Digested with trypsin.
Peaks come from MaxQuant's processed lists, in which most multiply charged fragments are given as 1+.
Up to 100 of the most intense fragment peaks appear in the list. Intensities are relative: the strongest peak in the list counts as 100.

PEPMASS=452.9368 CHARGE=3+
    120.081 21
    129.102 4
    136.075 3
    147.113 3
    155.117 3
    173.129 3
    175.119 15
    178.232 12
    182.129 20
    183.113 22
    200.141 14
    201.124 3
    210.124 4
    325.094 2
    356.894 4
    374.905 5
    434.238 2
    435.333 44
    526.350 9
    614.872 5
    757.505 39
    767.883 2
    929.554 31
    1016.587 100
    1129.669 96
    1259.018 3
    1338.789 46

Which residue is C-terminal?
Arginine (R).

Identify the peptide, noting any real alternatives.
QVLSGDTIVIRR - 99%

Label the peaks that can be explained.
internal LS-CO (173.129); y1+ (175.119); internal LS-H2O (183.113); a2+ (200.141); internal LS (201.124); b2-H2O+ (210.124); y4-NH3+ (526.350); y11++ (614.872); y6+ (757.505); y8+ (929.554); y9+ (1016.587); y10+ (1129.669)

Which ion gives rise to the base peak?
m/z 1016.587 is labelled y9+, which refers to the last 9 residues (SGDTIVIRR), charge 1+.

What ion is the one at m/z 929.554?
The peak at m/z 929.554 comes from y8+, that is, the last 8 residues (GDTIVIRR), charge 1+.

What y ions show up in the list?
y1, y6, y8, y9, y10 and y11.